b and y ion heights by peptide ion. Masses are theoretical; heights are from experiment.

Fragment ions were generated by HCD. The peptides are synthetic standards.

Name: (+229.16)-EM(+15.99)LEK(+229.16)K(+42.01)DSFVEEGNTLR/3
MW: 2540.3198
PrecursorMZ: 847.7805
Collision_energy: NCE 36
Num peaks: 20
175.12 849 y1
288.20 170 y2
359.21 500 b1
389.25 90 y3
503.29 80 y4
560.32 629 y5
689.36 370 y6
695.89 230 b7++
739.40 120 b8++
748.37 80 b4
812.94 150 b9++
818.40 310 y7
897.48 170 y13++
917.47 260 y8
962.00 110 y14++
1018.55 160 y15++
1064.54 200 y9
1151.57 999 y10
1266.60 190 y11
1436.70 110 y12

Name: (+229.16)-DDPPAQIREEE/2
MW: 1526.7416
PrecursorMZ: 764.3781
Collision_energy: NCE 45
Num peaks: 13
148.06 30 y1
345.20 390 b1
460.22 999 b2
557.28 190 b3
562.25 40 y4
654.33 10 b4
675.33 20 y5
725.37 80 b5
803.39 10 y6
853.43 60 b6
874.43 20 y7
971.48 50 y8
1068.53 430 y9

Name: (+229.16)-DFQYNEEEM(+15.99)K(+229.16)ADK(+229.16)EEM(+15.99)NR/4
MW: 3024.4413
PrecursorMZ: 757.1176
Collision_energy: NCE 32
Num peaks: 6
526.27 999 y6++
620.32 666 b3
783.39 333 b4
930.45 333 b11++
951.12 333 b17+++
987.96 666 b12++